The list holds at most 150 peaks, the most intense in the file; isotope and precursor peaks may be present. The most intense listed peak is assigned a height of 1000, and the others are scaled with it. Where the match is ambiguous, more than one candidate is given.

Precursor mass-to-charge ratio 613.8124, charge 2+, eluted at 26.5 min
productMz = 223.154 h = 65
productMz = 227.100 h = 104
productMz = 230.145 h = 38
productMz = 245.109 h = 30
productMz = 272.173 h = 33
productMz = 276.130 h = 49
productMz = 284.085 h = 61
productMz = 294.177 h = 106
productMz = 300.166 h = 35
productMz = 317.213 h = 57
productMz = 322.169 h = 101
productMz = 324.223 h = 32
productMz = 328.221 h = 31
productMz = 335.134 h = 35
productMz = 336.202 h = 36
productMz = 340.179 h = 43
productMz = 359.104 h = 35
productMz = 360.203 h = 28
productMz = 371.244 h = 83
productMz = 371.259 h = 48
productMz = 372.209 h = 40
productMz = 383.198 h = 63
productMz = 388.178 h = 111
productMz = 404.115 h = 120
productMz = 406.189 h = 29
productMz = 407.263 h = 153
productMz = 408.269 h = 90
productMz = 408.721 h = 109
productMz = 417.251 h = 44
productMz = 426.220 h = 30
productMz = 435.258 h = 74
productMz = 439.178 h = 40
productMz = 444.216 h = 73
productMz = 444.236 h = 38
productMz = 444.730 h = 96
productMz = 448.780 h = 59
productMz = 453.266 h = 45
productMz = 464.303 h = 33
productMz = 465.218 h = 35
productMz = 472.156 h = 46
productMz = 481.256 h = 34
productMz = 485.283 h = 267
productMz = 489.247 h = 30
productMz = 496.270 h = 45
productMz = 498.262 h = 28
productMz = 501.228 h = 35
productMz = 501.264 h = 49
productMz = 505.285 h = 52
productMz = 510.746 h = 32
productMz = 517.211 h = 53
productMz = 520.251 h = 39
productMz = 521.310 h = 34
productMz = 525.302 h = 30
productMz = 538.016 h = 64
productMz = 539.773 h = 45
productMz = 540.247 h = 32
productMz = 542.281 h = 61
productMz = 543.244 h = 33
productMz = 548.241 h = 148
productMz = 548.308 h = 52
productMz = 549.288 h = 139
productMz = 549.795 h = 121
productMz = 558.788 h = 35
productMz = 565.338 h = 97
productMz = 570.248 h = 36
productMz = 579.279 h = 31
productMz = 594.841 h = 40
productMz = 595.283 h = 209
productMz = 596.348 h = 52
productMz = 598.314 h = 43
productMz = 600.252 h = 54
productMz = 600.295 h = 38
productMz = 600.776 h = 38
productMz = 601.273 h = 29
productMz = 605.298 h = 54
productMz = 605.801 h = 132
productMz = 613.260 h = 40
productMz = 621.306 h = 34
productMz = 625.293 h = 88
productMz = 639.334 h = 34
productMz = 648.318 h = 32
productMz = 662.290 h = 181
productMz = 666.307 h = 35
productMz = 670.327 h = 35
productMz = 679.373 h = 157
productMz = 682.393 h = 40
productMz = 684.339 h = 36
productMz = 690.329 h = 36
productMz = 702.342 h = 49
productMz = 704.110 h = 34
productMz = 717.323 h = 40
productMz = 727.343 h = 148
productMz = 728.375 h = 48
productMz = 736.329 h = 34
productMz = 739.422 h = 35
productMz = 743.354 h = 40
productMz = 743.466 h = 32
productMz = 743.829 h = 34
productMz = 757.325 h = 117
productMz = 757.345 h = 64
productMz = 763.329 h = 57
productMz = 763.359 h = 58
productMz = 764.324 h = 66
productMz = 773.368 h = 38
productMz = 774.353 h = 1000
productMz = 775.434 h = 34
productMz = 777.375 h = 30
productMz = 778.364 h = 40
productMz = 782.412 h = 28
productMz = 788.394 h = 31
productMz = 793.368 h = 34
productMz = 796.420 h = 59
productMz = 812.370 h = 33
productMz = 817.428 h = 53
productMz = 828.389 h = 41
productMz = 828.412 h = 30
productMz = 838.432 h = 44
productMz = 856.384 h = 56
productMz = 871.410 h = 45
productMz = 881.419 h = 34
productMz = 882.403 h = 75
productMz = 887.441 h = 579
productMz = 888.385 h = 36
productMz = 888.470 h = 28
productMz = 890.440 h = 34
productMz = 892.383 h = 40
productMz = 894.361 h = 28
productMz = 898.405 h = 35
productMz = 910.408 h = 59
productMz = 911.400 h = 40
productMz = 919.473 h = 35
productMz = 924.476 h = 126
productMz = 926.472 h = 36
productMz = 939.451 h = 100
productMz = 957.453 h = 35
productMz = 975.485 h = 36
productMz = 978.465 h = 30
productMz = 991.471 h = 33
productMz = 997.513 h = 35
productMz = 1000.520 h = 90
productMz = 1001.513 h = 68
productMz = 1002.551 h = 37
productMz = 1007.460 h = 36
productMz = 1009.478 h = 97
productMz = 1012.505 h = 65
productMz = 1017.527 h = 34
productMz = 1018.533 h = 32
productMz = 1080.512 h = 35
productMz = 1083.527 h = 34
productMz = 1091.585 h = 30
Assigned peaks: {"317.213": "y3 +VAK", "565.338": "y5 +TF", "679.373": "y6 +N", "408.721": "y7++ +H", "444.236": "y8++ +A", "548.241": "b5", "662.290": "b6 +N", "763.329": "b7 +T", "910.408": "b8 +F", "1009.478": "b9 +V", "1080.512": "b10 +A", "548.308": "y5-NH3", "549.288": "y10-H2O++", "892.383": "b8-H2O", "991.471": "b9-H2O", "520.251": "a5", "882.403": "a8", "605.298": "prec-NH3++", "549.795": "y10-H2O++ M+1"}
Peptide: [Gln->pyro-Glu]-QIDAHNTFVAK
How sure: 98%
Could also be: none in contention
Elemental formula: C55H83N15O17 | Monoisotopic mass: 1225.6091 Da | Source protein: Flagellin FljJ (fljJ, P02969)

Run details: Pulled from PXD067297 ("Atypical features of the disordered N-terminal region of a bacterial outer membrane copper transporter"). Species: Caulobacter vibrioides NA1000. Experimental condition: strain: NA1000; medium: PYE. enzyme=trypsin. Run on timsTOF Pro.